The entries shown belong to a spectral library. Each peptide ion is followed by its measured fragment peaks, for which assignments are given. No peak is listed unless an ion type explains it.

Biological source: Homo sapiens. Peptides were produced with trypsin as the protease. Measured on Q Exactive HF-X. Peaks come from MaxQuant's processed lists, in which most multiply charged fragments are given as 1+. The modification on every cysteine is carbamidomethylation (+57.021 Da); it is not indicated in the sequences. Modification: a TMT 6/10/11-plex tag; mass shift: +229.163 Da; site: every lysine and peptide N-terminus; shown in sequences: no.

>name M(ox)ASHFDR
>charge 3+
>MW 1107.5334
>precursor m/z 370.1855
#Peak m/z,Relative [%],annotation
110.071,100,immonium H
112.087,7,immonium R-NH3
120.081,13,immonium F
158.093,10,y1-NH3
175.119,49,y1
230.171,47,tag ion
273.120,7,y2-NH3
290.147,11,y2
366.675,3,y6²⁺
377.207,6,b1
384.245,17,b2-CH4SO
420.188,3,y3-NH3
437.215,52,y3
448.243,4,b2
471.278,27,b3-CH4SO
535.277,2,b3
574.274,27,y4
608.335,1,b4-CH4SO
661.306,2,y5
732.345,1,y6
$$$$
P(correct): 99%